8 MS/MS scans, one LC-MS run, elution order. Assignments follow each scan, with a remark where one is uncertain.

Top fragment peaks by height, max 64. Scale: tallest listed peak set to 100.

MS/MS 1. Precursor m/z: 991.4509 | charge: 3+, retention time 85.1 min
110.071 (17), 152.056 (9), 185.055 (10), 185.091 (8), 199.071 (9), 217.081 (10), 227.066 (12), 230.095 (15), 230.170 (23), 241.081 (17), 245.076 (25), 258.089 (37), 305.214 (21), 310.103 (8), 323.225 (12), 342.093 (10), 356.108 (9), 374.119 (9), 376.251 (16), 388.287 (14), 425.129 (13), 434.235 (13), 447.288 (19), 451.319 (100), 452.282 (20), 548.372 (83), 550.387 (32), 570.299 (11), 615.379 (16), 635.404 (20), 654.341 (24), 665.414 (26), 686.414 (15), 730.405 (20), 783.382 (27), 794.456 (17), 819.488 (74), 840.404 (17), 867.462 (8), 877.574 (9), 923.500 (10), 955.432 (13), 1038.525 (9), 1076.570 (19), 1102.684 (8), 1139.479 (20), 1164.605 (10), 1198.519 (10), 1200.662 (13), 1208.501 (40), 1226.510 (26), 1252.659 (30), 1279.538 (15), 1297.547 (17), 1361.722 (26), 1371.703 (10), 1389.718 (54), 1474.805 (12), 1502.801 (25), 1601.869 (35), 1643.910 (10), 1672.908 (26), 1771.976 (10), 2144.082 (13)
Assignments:
451.319: y1
548.372: y2
635.404: y3
819.488: y5
1076.570: y7
452.282: b1
654.341: b3
783.382: b4
840.404: b5
955.432: b6
1208.501: y20-H2O²⁺
1139.479: b8-H3PO4
1226.510: b9-H3PO4
1297.547: b10-H3PO4
305.214: tag ion
Top candidate: [TMTpro]-FSDEGDS[Phospho]DSALDSVSPC[Carbamidomethyl]PSSPK[TMTpro] (confidence 50%); alternatively [TMTpro]-FSDEGDSDSALDSVS[Phospho]PC[Carbamidomethyl]PSSPK[TMTpro] (confidence 30%); alternatively [TMTpro]-FSDEGDSDS[Phospho]ALDSVSPC[Carbamidomethyl]PSSPK[TMTpro] (confidence 15%)
Same sequence; the site is what is uncertain.
Protein's organism: Mus musculus

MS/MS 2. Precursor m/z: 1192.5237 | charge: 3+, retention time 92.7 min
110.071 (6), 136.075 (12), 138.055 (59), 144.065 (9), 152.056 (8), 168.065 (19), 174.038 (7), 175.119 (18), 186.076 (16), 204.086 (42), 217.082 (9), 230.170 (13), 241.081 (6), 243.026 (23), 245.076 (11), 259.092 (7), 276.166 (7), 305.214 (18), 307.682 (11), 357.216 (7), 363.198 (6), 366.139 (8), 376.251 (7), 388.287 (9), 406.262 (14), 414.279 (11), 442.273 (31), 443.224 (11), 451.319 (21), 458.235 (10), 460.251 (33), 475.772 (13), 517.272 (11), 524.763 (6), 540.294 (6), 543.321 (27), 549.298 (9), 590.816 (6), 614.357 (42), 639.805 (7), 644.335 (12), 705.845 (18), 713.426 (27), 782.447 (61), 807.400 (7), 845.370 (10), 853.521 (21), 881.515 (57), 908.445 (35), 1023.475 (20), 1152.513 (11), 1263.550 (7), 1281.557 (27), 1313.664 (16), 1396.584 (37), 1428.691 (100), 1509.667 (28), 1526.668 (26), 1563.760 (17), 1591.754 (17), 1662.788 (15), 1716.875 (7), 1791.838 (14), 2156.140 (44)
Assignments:
175.119: y1
276.166: y2
363.198: y3
460.251: y4
406.262: b1
543.321: b2
614.357: b3
307.682: b3²⁺
713.426: b4
357.216: b4²⁺
1526.668: b11
845.370: b12²⁺
443.224: y4-NH3
644.335: y6-CH4SO
807.400: y7-CH4SO
908.445: y8-CH4SO
1023.475: y9-CH4SO
1152.513: y10-CH4SO
1281.557: y11-CH4SO
1396.584: y12-CH4SO
782.447: b5-H3PO4
881.515: b6-H3PO4
524.763: b7-H2O²⁺
549.298: b8-H3PO4²⁺
639.805: b9-H2O²⁺
1313.664: b10-H3PO4
1428.691: b11-H3PO4
1591.754: b12-H3PO4
1662.788: b13-H3PO4
1791.838: b14-H3PO4
1509.667: b24-H3PO4²⁺
217.082: int SE
241.081: int EE-H2O
245.076: int DE
259.092: int EE
366.139: int VS[Phospho]V
110.071: imm. H
136.075: imm. Y
305.214: tag ion
Top candidate: [TMTpro]-THAVS[Phospho]VSETDDYAEIIDEEDTYTM[Oxidation]PSTR (confidence 65%); alternatively [TMTpro]-THAVSVS[Phospho]ETDDYAEIIDEEDTYTM[Oxidation]PSTR (confidence 30%)
Same sequence; the site is what is uncertain.
Protein's organism: Mus musculus

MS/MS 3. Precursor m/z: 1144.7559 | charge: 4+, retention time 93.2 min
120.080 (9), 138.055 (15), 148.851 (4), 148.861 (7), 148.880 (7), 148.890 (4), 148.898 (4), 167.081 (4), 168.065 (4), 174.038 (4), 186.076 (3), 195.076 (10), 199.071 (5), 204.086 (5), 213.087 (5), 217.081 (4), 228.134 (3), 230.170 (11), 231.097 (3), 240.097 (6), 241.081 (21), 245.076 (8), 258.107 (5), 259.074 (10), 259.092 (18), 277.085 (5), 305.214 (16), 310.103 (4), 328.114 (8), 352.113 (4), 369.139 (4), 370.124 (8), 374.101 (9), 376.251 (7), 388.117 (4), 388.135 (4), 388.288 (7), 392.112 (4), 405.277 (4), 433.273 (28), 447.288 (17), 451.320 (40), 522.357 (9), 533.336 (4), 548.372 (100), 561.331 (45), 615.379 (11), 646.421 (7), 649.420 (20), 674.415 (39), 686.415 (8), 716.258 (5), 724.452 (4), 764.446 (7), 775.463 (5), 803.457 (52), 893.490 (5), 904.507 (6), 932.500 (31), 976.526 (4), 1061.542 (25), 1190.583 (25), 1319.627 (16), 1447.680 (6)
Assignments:
451.320: y1
548.372: y2
649.420: y3
764.446: y4
893.490: y5
433.273: b1
561.331: b2
674.415: b3
803.457: b4
932.500: b5
1061.542: b6
1190.583: b7
1319.627: b8
1447.680: b9
976.526: y6-CH4SO
405.277: a1
533.336: a2
646.421: a3
775.463: a4
904.507: a5
199.071: int SE-H2O
217.081: int SE
228.134: int VQ
231.097: int EE-CO
240.097: int EQ-H2O
241.081: int EE-H2O
245.076: int DE
258.107: int EQ
259.074: int EM[Oxidation]-H2O
259.092: int EE
277.085: int EM[Oxidation]
370.124: int EEE-H2O
374.101: int M[Oxidation]DE-H2O
388.135: int EEE
392.112: int M[Oxidation]DE
120.080: imm. F
305.214: tag ion
Top candidate: [TMTpro]-QQLEEEEEQFS[Phospho]GVQM[Oxidation]DENVLNANSEEEM[Oxidation]EDTPK[TMTpro] (confidence 50%); alternatively [TMTpro]-QQLEEEEEQFSGVQM[Oxidation]DENVLNANS[Phospho]EEEM[Oxidation]EDTPK[TMTpro] (confidence 40%)
Same sequence; the site is what is uncertain.
Protein's organism: Mus musculus

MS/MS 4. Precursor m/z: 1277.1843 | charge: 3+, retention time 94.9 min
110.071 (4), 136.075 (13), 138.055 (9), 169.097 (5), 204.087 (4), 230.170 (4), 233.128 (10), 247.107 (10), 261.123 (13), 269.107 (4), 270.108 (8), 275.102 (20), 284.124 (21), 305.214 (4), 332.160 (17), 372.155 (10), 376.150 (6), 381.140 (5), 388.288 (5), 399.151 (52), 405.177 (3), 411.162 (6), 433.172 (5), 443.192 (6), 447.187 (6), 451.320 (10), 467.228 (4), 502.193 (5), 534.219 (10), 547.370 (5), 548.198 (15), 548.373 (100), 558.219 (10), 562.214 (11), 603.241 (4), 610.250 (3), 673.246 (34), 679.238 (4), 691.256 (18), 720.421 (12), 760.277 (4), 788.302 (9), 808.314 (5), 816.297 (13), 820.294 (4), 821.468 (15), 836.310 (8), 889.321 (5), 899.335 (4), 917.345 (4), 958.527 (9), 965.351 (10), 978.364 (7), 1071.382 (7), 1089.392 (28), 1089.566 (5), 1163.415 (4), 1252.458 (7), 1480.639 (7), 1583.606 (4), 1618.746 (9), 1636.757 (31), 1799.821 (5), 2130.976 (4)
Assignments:
451.320: y1
548.373: y2
720.421: y4
821.468: y5
958.527: y6
1089.566: y7
1636.757: y12
1799.821: y13
2130.976: y16
1618.746: y12-H2O
275.102: b2-H3PO4
372.155: b3-H3PO4
443.192: b4-H3PO4
558.219: b5-H3PO4
673.246: b6-H3PO4
836.310: b7-H3PO4
965.351: b8-H3PO4
1252.458: b11-H3PO4
169.097: int PA
233.128: int YP-CO
261.123: int YP
269.107: int MH
270.108: int PGD
284.124: int PAD
332.160: int YPA
376.150: int YDP
399.151: int PADD
411.162: int HTGD
433.172: int YPGD
447.187: int YPAD
548.198: int PGDYD
562.214: int PADDY
679.238: int PGDYDM
691.256: int PADDYE
110.071: imm. H
136.075: imm. Y
305.214: tag ion
Top candidate: [Acetyl]-S[Phospho]YPADDYESEAAYDPYAYPGDYDMHTGDPK[TMTpro] (confidence 95%)
Chemical formula: C161[13C]7H227N34[15N]2O63PS
Protein's organism: Mus musculus
Order not shown by the fragments: S1-D14, P15-A17, P19-D23, G27-D28

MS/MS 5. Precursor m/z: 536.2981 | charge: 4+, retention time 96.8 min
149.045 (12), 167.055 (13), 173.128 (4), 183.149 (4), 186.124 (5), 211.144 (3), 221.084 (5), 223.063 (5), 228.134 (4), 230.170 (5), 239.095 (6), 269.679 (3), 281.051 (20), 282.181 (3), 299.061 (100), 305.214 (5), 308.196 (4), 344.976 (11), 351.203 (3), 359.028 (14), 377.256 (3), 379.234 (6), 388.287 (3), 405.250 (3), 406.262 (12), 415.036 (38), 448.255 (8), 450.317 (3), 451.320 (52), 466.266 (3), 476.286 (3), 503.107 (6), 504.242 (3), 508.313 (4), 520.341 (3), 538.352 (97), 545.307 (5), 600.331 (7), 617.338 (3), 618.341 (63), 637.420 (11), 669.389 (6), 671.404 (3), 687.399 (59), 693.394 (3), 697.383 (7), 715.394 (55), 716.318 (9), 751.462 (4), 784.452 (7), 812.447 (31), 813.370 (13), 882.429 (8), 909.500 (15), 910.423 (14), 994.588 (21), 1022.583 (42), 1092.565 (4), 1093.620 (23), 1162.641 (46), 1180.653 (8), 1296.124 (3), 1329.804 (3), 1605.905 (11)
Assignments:
451.320: y1
538.352: y2
269.679: y2²⁺
637.420: y3
751.462: y4
1329.804: y10
406.262: b1
716.318: b3
813.370: b4
910.423: b5
520.341: y2-H2O
618.341: b3-H3PO4
715.394: b4-H3PO4
812.447: b5-H3PO4
909.500: b6-H3PO4
1022.583: b7-H3PO4
1093.620: b8-H3PO4
1180.653: b9-H3PO4
882.429: a5
183.149: int PL-CO
211.144: int PL
228.134: int LN
282.181: int PLA
308.196: int PPL
379.234: int PPLA
405.250: int PPPL
466.266: int PPLAS
476.286: int PPPLA
305.214: tag ion
Top candidate: [TMTpro]-TET[Phospho]PPPLASLNVSK[TMTpro] (confidence 99%)
Chemical formula: C80[13C]14H159N18[15N]4O31P
Protein's organism: Mus musculus
Order not shown by the fragments: E2-T3, P6-L10

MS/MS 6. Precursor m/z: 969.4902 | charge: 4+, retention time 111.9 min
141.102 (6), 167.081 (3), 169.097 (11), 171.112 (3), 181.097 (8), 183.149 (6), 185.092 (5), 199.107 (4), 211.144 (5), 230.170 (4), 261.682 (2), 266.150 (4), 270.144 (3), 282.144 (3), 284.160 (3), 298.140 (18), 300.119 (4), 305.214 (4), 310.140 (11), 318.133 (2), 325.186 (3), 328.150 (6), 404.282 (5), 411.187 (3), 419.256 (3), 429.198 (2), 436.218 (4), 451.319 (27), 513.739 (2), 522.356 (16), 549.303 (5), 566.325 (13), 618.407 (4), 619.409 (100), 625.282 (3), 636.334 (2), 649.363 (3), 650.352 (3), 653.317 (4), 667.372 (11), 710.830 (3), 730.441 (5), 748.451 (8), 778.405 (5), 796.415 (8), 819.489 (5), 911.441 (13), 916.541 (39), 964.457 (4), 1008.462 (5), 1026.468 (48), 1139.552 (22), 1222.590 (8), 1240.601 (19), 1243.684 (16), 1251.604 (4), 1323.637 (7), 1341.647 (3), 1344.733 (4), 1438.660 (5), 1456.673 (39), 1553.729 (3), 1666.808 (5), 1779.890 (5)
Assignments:
451.319: y1
522.356: y2
261.682: y2²⁺
619.409: y3
748.451: y4
819.489: y5
916.541: y6
1243.684: y9
1344.733: y10
419.256: b2
566.325: b3
667.372: b4
796.415: b5
911.441: b6
1026.468: b7
1139.552: b8
1240.601: b9
1341.647: b10
1456.673: b11
1553.729: b12
1666.808: b13
1779.890: b14
730.441: y4-H2O
649.363: b4-H2O
778.405: b5-H2O
1008.462: b7-H2O
1222.590: b9-H2O
1323.637: b10-H2O
1438.660: b11-H2O
141.102: int PA-CO
167.081: int PS-H2O
169.097: int PA
171.112: int TP-CO
181.097: int TP-H2O
183.149: int PL-CO
185.092: int PS
199.107: int TP
211.144: int PL
266.150: int PSV-H2O
284.160: int PSV
298.140: int EPA
310.140: int PTE-H2O
328.150: int PTE
429.198: int TPTE
625.282: int PTEPAE
305.214: tag ion
Top candidate: [TMTpro]-GGFTEDDLTTDPLLSTS[Phospho]PSVITPTEPAEPAK[TMTpro] (confidence 60%); alternatively [TMTpro]-GGFTEDDLTTDPLLSTSPS[Phospho]VITPTEPAEPAK[TMTpro] (confidence 15%); alternatively [TMTpro]-GGFTEDDLTTDPLLS[Phospho]TSPSVITPTEPAEPAK[TMTpro] (confidence 10%); alternatively [TMTpro]-GGFTEDDLTTDPLLST[Phospho]SPSVITPTEPAEPAK[TMTpro] (confidence 10%)
Same sequence; the site is what is uncertain.
Protein's organism: Mus musculus

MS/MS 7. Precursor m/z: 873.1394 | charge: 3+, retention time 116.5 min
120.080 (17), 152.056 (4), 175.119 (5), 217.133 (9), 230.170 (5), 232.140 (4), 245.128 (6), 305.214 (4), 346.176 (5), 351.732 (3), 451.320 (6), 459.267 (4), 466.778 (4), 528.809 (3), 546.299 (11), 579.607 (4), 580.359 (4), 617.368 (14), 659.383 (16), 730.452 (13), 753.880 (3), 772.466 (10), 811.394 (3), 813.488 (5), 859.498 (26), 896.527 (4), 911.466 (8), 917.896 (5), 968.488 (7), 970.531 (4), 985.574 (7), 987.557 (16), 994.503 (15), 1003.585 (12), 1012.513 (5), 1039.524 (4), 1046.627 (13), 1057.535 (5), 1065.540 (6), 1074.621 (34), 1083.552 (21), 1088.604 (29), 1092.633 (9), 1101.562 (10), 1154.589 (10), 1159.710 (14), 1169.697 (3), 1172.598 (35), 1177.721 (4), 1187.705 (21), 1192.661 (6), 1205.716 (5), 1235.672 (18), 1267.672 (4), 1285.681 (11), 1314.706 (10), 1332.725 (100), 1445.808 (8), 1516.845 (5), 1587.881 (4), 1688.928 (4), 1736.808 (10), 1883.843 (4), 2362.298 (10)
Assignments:
175.119: y1
232.140: y2
459.267: y4
546.299: y5
659.383: y6
772.466: y7
859.498: y8
987.557: y9
1088.604: y10
1235.672: y11
1332.725: y12
1445.808: y13
1516.845: y14
1587.881: y15
1688.928: y16
1101.562: b7
1172.598: b8
1285.681: b9
970.531: y9-NH3
1314.706: y12-H2O
617.368: b3-H3PO4
730.452: b4-H3PO4
911.466: b5-H2O
1012.513: b6-H2O
466.778: b6-H3PO4²⁺
1003.585: b7-H3PO4
1083.552: b7-H2O
1074.621: b8-H3PO4
1154.589: b8-H2O
1187.705: b9-H3PO4
1267.672: b9-H2O
217.133: int PF-CO
245.128: int PF
346.176: int PFT
120.080: imm. F
305.214: tag ion
Top candidate: [TMTpro]-RSS[Phospho]LTTAALPFTQSILSQVGR (confidence 60%); alternatively [TMTpro]-RS[Phospho]SLTTAALPFTQSILSQVGR (confidence 40%)
Same sequence; the site is what is uncertain.
Protein's organism: Mus musculus

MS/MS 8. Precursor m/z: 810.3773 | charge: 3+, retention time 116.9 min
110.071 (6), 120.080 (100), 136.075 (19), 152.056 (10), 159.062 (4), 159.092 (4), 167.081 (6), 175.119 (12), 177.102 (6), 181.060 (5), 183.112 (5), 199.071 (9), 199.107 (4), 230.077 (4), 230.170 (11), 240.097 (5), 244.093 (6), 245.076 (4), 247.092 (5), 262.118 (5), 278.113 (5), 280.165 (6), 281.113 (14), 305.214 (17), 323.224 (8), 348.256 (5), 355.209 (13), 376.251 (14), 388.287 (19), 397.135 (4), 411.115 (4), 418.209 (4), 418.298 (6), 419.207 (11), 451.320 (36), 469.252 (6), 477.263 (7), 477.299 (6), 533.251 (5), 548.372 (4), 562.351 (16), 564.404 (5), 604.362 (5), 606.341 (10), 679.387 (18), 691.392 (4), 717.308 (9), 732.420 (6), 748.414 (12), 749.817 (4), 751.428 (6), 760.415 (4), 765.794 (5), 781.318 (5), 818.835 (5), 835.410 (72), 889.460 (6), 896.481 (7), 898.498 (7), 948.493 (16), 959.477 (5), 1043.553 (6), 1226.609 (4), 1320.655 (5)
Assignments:
175.119: y1
419.207: y3
533.251: y4
376.251: b1
477.299: b2
606.341: b3
835.410: b5
948.493: b6
355.209: y3-CH4SO
469.252: y4-CH4SO
679.387: y6-CH4SO
959.477: y8-H3PO4
348.256: a1
230.077: int ND
244.093: int EN
262.118: int NF
278.113: int YN
120.080: imm. F
136.075: imm. Y
305.214: tag ion
Top candidate: [TMTpro]-ATENDIYNFFS[Phospho]PLNPM[Oxidation]R (confidence 95%)
Chemical formula: C99[13C]7H159N24[15N]2O35PS
Protein's organism: Mus musculus
Order not shown by the fragments: N4-D5, Y7-L13, P15-M16

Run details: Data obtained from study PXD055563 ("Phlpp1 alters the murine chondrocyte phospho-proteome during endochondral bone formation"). Species of origin: Mus musculus. The digesting enzyme was trypsin. Instrument | Orbitrap Fusion Lumos.